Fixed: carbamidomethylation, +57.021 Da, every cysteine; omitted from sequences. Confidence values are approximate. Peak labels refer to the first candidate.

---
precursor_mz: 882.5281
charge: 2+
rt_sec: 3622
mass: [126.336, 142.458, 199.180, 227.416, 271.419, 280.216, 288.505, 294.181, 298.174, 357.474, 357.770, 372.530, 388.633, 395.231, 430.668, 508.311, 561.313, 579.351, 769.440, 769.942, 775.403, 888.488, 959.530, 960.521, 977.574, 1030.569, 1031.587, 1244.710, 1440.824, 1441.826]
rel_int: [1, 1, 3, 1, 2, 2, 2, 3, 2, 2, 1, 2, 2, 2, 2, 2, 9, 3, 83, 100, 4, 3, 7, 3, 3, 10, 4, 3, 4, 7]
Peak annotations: 769.94 = y14++ 13C; 769.44 = y14++; 1030.57 = y9; 561.31 = y4; 959.53 = y8; 1441.83 = y13 13C; 1440.82 = y13; 775.40 = y6; 294.18 = PPV internal; 579.35 = PPVTLA internal; 1244.71 = y11; 199.18 = a2; 888.49 = y7; 395.23 = PPVT internal; 508.31 = PPVTL internal; 298.17 = PVT internal
ID: LLPPVTLAALVDSWLR (confident)
Chemical formula: C84H138N20O21 | Calculated monoisotopic mass: 1763.0345 Da | Mass error: +4.0 ppm | Share of listed intensity explained: 90% | Cleavages seen: 8 of 15 | Organism: Homo sapiens | Stretches of unproven order: P4-V5, T6-L7, V11-D12, S13-R16

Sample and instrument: The sample material stems from Homo sapiens. The peptide ions were fragmented by HCD.